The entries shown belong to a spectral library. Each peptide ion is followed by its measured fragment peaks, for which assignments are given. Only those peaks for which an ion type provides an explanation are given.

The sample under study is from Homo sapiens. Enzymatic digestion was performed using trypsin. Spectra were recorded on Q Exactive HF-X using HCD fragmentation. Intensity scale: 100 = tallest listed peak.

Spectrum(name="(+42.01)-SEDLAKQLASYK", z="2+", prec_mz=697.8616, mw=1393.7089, x=[101.071, 102.055, 129.102, 130.087, 136.075, 147.113, 310.175, 374.118, 397.208, 837.486, 908.521], abundance=[23, 15, 56, 15, 100, 42, 16, 26, 14, 14, 19], label=["immonium Q", "a1", "y1-H2O", "y1-NH3", "immonium Y", "y1", "y2", "b3", "y3", "y7", "y8"])
Reliability: 0.99